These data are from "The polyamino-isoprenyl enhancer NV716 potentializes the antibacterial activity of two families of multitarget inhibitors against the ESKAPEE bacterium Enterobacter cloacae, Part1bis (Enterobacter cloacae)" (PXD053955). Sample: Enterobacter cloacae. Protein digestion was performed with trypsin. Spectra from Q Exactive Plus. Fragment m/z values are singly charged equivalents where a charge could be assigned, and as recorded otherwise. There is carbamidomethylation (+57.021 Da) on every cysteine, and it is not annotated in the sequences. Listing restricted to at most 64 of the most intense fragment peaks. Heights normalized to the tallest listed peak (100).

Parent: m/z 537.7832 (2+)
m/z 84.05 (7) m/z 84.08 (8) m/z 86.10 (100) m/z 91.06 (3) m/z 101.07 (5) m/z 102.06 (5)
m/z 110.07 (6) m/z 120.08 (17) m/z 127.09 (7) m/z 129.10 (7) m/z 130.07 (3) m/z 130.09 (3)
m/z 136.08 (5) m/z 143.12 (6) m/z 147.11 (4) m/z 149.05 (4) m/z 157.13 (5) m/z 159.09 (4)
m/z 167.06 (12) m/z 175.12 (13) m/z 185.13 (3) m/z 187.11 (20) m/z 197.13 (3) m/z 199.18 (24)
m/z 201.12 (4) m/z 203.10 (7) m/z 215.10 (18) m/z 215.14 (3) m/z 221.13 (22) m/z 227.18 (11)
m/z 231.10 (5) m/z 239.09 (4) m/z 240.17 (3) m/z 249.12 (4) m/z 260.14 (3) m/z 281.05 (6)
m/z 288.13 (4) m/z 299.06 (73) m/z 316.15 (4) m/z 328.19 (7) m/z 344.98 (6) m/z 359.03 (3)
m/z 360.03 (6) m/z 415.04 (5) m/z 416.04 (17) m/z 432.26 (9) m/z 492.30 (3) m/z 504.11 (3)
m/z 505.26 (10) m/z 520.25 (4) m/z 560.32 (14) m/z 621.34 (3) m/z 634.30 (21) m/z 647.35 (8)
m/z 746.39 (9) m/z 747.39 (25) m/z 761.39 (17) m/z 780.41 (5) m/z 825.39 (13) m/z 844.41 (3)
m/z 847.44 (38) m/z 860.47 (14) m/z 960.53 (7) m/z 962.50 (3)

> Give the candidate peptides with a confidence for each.
DVLLEMAQR
ID confidence: very strong, 99%
Not ruled out: none found

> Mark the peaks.
  84.05 E-H2O immonium
  86.10 L/I immonium
  101.07 Q immonium
  102.06 E immonium
  175.12 y1
  187.11 a2
  215.10 b2
  328.19 b3
  505.26 y4
  634.30 y5
  747.39 y6
  860.47 y7

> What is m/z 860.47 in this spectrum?
m/z 860.47 is due to y7, that is, the last 7 residues (LLEMAQR), charge 1+.

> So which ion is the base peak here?
m/z 86.10 represents L/I immonium, namely the immonium ion of leucine or isoleucine.